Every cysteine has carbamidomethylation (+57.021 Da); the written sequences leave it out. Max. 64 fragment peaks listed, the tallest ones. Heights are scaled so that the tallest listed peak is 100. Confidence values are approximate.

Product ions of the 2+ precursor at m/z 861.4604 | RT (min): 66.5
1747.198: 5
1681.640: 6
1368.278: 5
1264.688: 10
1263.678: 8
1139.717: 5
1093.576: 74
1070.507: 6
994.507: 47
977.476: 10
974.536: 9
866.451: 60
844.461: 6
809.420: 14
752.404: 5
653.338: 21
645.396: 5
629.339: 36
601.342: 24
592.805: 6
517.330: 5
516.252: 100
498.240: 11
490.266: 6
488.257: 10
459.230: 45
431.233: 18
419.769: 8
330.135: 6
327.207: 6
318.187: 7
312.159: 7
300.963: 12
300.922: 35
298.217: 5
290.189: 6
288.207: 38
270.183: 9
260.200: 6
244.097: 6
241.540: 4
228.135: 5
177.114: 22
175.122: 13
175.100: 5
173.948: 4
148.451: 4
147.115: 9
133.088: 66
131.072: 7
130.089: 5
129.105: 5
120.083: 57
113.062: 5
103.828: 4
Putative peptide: (pyro)-QSLFGIVQGGVYSDLR, confident
Modified residues: cyclisation to pyroglutamate on the N-terminus; Molecular formula: C78H120N20O24; Theoretical neutral mass: 1720.8784 Da; Precursor error: +16.1 ppm; Cleavages seen: 12 of 15; Protein's organism: Brochothrix thermosphacta; Observed mass: 1720.906 Da; Residues whose order the peaks leave open: Q1-L3, S13-D14
Matched peaks:
1747.198: 5 [none]
1681.640: 6 [none]
1368.278: 5 [none]
1264.688: 10 [y12 isotope]
1263.678: 8 [y12]
1139.717: 5 [none]
1093.576: 74 [y10]
1070.507: 6 [none]
994.507: 47 [y9]
977.476: 10 [y9-NH3]
974.536: 9 [none]
866.451: 60 [y8]
844.461: 6 [none]
809.420: 14 [y7]
752.404: 5 [y6]
653.338: 21 [y5]
645.396: 5 [none]
629.339: 36 [b6]
601.342: 24 [a6]
592.805: 6 [none]
517.330: 5 [none]
516.252: 100 [b5]
498.240: 11 [b5-H2O]
490.266: 6 [y4]
488.257: 10 [a5]
459.230: 45 [b4]
431.233: 18 [a4]
419.769: 8 [none]
330.135: 6 [none]
327.207: 6 [none]
318.187: 7 [internal LFG]
312.159: 7 [b3]
300.963: 12 [none]
300.922: 35 [none]
298.217: 5 [none]
290.189: 6 [none]
288.207: 38 [y2]
270.183: 9 [internal GIV]
260.200: 6 [none]
244.097: 6 [none]
241.540: 4 [none]
228.135: 5 [none]
177.114: 22 [none]
175.122: 13 [y1]
175.100: 5 [none]
173.948: 4 [none]
148.451: 4 [none]
147.115: 9 [none]
133.088: 66 [none]
131.072: 7 [none]
130.089: 5 [none]
129.105: 5 [none]
120.083: 57 [imm. F]
113.062: 5 [none]
103.828: 4 [none]

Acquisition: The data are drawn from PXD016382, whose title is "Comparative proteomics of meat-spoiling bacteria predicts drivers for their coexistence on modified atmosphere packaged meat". Sample details: material: bacterial cells; medium: meat simulation medium; time: exponential growth phase. Proteolysis: trypsin. The spectra come from Q Exactive HF-X, and fragmentation was by HCD.